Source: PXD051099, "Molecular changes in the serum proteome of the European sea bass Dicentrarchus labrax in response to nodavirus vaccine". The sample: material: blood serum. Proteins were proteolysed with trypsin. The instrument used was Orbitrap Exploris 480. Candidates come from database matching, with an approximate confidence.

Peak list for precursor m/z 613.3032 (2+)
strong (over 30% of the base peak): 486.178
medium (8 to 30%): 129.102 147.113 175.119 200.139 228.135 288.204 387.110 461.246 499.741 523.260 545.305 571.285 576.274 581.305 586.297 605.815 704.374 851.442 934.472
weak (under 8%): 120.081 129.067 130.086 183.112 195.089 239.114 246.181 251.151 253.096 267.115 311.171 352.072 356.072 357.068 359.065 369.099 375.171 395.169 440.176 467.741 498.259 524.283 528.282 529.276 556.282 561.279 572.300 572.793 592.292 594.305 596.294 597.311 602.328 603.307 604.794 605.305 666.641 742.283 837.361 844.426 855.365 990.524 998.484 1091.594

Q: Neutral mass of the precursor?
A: 1224.592 Da [(m/z − 1.00728) × 2].

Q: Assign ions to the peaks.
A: 175.119 -> y(1), 461.246 -> y(4), 576.274 -> y(5), 704.374 -> y(6), 851.442 -> y(7), 998.484 -> y(8), 499.741 -> y(8)++, 556.282 -> y(9)++, 228.135 -> b(2), 375.171 -> b(3), 934.472 -> y(8)-CH4SO, 467.741 -> y(8)-CH4SO++, 524.283 -> y(9)-CH4SO++, 311.171 -> b(3)-CH4SO, 200.139 -> a(2), 581.305 -> prec-CH4SO++, 604.794 -> prec-NH3++, 120.081 -> imm(F)

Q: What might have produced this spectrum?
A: NLM(+15.99)FKDSAQR, probability 99%

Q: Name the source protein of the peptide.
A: Serotransferrin (A0A8C4EL87), residues 338 to 347; the same sequence is also encoded elsewhere (other genes: 6).

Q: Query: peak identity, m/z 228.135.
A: m/z 228.135 is b(2): the first 2 residues (NL), charge 1+.

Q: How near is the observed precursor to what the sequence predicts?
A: Calculated m/z: 613.3033; error: -0.2 ppm.

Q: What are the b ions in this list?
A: b2 and b3.